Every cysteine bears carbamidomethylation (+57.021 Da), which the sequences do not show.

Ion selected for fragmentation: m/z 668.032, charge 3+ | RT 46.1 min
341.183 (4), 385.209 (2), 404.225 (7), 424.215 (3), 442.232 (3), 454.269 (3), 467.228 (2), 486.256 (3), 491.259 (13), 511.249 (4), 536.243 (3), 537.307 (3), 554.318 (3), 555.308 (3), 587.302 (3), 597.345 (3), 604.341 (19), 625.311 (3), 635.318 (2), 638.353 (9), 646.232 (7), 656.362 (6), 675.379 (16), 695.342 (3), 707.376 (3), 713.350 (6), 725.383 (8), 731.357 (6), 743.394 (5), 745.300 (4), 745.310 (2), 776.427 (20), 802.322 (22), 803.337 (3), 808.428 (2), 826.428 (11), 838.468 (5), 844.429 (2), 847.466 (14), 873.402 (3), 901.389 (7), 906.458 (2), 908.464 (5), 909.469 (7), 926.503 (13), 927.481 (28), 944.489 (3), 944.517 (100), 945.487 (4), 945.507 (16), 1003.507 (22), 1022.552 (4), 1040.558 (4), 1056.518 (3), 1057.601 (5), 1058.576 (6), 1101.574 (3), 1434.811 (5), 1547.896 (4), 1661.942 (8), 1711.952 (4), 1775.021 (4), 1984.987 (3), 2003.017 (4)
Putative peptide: TTSPVTGSITIPATALSGATR
How sure: secure, 99%
Modifications: none
Chemical formula: C85H148N24O31
Theoretical neutral mass: 2001.0742 Da
Explained intensity: 57%
Cleavages seen: 11 of 20
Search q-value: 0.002
Peptide ends: one end was not made by the enzyme
Order not fixed by the main ion series: T1-V5, G7-S8, I9-T10, G18-R21
Annotation: {"341.18": "PATA internal", "385.21": "TSPV internal", "404.23": "y4+", "442.23": "PVTGS internal", "454.27": "PATAL internal", "486.26": "b5+", "491.26": "y5+", "587.30": "b6+", "604.34": "y6+", "675.38": "y7+", "713.35": "b8-H2O+", "731.36": "b8+", "776.43": "y8+", "826.43": "b9-H2O+", "847.47": "y9+", "926.50": "y10-H2O+", "927.48": "b10-H2O+", "944.52": "y10+", "945.49": "b10+", "1040.56": "b11-H2O+", "1057.60": "y11+", "1058.58": "b11+"}

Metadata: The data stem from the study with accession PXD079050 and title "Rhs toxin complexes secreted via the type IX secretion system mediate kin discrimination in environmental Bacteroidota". The sample is from Chryseobacterium nematophagum. Conditions of this sample: material: culture supernatant (secreted proteins); genotype: wild type; time: overnight culture; extract: TCA precipitation. For digestion, trypsin was used. Acquired on timsTOF HT.